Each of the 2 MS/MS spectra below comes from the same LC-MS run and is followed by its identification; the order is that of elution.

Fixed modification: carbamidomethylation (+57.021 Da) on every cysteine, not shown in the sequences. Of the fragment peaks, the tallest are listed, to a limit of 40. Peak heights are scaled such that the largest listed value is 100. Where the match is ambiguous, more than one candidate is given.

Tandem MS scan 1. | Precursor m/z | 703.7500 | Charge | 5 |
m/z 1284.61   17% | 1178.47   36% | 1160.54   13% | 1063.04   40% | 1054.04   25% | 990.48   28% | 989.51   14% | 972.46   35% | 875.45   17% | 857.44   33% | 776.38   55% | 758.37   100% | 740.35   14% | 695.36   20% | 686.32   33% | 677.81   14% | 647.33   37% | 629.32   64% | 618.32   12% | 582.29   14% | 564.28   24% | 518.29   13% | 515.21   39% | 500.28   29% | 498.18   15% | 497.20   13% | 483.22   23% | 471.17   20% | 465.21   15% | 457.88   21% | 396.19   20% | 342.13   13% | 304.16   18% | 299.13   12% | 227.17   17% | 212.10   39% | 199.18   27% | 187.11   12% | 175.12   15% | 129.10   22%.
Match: EGLNSVIKPTQYKPVPDEEPNSTDVEETLER isolated at M+1
Certainty: 90%
Fragment ions:
175.12,y1
187.11,internal SV
212.10,internal PN
299.13,internal PNS
304.16,y2
342.13,internal PDE
396.19,b4-18
471.17,internal PDEE
483.22,b5-18
500.28,y4-18
515.21,internal PNSTD
518.29,y4
582.29,b6-18
618.32,internal PTQYK
629.32,y5-18
647.33,y5
686.32,y12-18^2+
758.37,y6-18
776.38,y6
857.44,y7-18
875.45,y7
972.46,y8-18
989.51,b18-18^2+
1054.04,b19-18^2+
1063.04,b19^2+
1160.54,y10-18

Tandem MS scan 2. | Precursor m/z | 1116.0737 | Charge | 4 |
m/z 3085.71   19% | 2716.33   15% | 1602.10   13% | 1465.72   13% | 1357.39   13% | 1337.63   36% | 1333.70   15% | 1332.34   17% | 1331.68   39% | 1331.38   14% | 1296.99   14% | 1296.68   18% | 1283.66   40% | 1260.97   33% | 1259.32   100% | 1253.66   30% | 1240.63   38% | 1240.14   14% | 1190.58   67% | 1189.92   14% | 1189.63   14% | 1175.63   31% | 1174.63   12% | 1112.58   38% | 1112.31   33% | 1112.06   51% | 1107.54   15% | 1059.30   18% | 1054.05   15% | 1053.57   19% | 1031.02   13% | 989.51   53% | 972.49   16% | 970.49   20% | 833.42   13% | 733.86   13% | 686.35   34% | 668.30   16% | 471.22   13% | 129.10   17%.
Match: IDNQSQPLGNKVEMEIVSMLEKNATLLKFGYHFTQQGPR
Certainty: 90%
Fragment ions:
471.22,b4
668.30,b6-18
686.35,y6
833.42,y7
970.49,y8
989.51,y17^2+
1053.57,y18^2+
1174.63,y20^2+
1190.58,y10
1240.14,y21^2+
1259.32,b33^3+
1283.66,y22^2+
1337.63,y11
1465.72,y12

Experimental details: In terms of species, the sample is from Homo sapiens. The proteins underwent trypsin digestion. Peptides were fragmented with HCD.